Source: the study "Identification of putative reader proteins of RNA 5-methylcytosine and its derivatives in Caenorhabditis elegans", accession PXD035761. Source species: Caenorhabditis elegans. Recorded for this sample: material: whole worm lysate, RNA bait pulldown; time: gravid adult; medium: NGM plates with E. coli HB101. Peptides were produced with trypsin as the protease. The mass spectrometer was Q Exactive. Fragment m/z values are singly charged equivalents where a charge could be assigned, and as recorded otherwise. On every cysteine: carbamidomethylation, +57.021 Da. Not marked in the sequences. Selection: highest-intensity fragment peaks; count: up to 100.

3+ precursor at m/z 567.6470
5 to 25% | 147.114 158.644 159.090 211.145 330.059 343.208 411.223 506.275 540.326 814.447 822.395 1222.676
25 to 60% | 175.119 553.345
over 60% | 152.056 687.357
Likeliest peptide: RAVVNM(ox)ISFNPIAPR
Posterior probability: 90%
Close rivals: none found
Formula: C75H125N23O20S
Monoisotopic mass: 1699.9192 Da
Share of listed intensity explained: 49%
Measured neutral mass: 1699.919 Da
Residues whose order the peaks leave open: R1-N5, I7-S8, F9-N10, P11-I12, A13-P14
Labelled peaks: 175.12 is y1+; 343.21 is y3+; 553.35 is y5+; 814.45 is y7+; 540.33 is b5+; 687.36 is b6+; 211.15 is int PI